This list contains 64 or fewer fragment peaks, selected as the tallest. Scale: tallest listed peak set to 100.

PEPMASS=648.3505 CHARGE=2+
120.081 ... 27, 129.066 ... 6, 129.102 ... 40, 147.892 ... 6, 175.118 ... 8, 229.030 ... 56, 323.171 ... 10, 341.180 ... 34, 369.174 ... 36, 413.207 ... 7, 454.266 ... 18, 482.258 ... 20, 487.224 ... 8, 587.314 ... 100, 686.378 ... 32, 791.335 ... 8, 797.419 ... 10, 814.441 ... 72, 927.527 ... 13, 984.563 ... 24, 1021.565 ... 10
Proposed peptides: {"[Gln->pyro-Glu]-QGSLIQVPSVER": "fairly high"}
PTMs: cyclisation to pyroglutamate on the N-terminus; Elemental formula: C56H94N16O19; Calculated monoisotopic mass: 1294.6881 Da; Mass error: -1.3 ppm; Bonds covered: 5 of 11; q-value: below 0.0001; From protein: Ras-specific guanine nucleotide-releasing factor 2 (RASGRF2, O14827); Location: 463-474; Neutral mass: 1294.686 Da; Order not fixed by the main ion series: Q1-L4, P8-E11
Peak labels:
ion	m/z
y1	175.12
y5	587.31
y6	686.38
y7	814.44
y8	927.53
b4	369.17
b5	482.26
y7-NH3	797.42
a4	341.18
a5	454.27

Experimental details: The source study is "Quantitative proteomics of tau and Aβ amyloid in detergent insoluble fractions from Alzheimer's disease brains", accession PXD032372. The sample derives from Homo sapiens. Sample conditions: material: frontal cortex; clinical group: Alzheimer's disease. The sample was digested using trypsin. Fragmentation: HCD; instrument: Orbitrap Eclipse.